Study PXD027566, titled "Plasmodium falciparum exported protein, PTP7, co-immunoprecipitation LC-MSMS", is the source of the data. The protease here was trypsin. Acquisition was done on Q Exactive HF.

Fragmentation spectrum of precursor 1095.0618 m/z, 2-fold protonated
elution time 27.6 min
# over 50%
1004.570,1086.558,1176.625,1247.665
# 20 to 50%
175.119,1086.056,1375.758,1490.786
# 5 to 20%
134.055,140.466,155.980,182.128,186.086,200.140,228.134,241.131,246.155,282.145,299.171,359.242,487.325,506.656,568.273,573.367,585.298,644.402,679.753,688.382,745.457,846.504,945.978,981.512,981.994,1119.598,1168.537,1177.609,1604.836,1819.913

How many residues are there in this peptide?
Residues: 22.

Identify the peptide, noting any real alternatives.
QVAANTNDKAGDGTTTATILAR (confidence 99%)

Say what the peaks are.
175.119 = y1 +R | 246.155 = y2 +A | 359.242 = y3 +L | 573.367 = y5 +TI | 644.402 = y6 +A | 745.457 = y7 +T | 846.504 = y8 +T | 1004.570 = y10 +GT | 1119.598 = y11 +D | 1176.625 = y12 +G | 1247.665 = y13 +A | 1375.758 = y14 +K | 688.382 = y14²⁺ | 1490.786 = y15 +D | 1604.836 = y16 +N | 1819.913 = y18 +NT | 945.978 = y19²⁺ +A | 981.512 = y20²⁺ +A | 228.134 = b2 +QV | 299.171 = b3 +A | 585.298 = b6 +ANT | 282.145 = b3-NH3 | 568.273 = b6-NH3 | 1168.537 = b12-NH3 | 200.140 = a2 | 1086.056 = prec-H2O²⁺ | 1086.558 = prec-NH3²⁺ | 186.086 = int AN

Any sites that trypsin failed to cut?
missed=1; after K9.